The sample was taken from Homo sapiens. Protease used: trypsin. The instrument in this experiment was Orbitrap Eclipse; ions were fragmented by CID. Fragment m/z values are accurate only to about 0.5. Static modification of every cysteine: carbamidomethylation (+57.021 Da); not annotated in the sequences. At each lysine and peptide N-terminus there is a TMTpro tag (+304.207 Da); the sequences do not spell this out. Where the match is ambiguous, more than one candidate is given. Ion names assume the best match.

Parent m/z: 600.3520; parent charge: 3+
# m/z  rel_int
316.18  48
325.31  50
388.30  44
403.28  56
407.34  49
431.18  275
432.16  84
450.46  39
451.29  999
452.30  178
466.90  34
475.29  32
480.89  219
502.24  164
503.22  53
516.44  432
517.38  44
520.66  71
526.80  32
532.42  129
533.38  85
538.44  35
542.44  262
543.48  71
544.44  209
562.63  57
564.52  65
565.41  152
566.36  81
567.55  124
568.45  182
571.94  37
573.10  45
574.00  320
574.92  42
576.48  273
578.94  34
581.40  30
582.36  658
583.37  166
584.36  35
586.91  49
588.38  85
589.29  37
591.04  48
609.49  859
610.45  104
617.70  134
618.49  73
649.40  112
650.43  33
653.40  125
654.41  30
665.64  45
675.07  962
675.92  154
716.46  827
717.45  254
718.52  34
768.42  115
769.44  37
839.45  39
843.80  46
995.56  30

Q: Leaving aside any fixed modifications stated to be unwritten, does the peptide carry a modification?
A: Negative.

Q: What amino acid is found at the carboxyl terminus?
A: K, that is, lysine.

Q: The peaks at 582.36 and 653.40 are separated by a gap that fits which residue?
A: Delta = 71.04; match: alanine (A) (residue mass 71.04).

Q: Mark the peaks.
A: y1 +K (451.29), y2 +M (582.36), y3 +A (653.40), y4 +D (768.42), y5 +A (839.45), y7^2 +PF (542.44), b2 +GL (475.29), b3 +L (588.38), b4 +Q (716.46), b5^2 +P (407.34), b6^2 +F (480.89), b7^2 +A (516.44), b8^2 +D (574.00), b9^2 +A (609.49), b10^2 +M (675.07), y1 13C (452.30), y2 13C (583.37), b3 13C (589.29), y3 13C (654.41), b4 13C (717.45), y4 13C (769.44)

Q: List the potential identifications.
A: {"GLLQPFADAMK": "almost certain"}

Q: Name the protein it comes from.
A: NADH-ubiquinone oxidoreductase chain 1 (MT-ND1, P03886), residues 44 to 54.